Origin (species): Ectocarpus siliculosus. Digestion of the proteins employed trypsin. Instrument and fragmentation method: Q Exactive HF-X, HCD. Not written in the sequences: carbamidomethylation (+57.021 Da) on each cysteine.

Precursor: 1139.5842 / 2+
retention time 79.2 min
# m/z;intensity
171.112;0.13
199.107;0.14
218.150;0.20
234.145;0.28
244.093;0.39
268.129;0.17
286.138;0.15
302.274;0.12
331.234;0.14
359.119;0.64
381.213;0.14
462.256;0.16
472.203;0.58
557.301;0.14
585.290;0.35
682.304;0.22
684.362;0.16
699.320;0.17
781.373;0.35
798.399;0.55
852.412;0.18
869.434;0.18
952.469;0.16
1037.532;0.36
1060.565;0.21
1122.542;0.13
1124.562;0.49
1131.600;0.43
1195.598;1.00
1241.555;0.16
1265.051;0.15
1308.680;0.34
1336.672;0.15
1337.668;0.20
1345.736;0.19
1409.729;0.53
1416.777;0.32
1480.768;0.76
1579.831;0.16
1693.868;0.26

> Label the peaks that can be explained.
- 218.150: y2 +AK
- 331.234: y3 +I
- 1037.532: y11
- 1124.562: y12 +S
- 1195.598: y13 +A
- 1308.680: y14 +I
- 1409.729: y15 +T
- 1480.768: y16 +A
- 1579.831: y17 +V
- 1693.868: y18 +N
- 244.093: b2 +NE
- 359.119: b3 +D
- 472.203: b4 +L
- 585.290: b5 +L
- 798.399: b7 +NV
- 869.434: b8 +A
- 1060.565: y12-CH4SO
- 1131.600: y13-CH4SO
- 1345.736: y15-CH4SO
- 1416.777: y16-CH4SO
- 682.304: b6-NH3
- 781.373: b7-NH3
- 852.412: b8-NH3
- 952.469: b9-H2O
- 171.112: int(VA)

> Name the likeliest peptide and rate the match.
NEDLLNVATIASGSSTM(ox)GGIIAK, very strong, 99%

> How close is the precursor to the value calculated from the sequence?
Referenced to the computed m/z of 1139.5834, the error is +0.7 ppm.

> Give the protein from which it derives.
Chaperonin cpn60 (CPN, D7FM88), residues 214 to 236.

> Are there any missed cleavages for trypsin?
No.

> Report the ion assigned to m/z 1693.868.
The signal at m/z 1693.868 corresponds to y18, namely the last 18 residues (NVATIASGSSTMGGIIAK), charge 1+.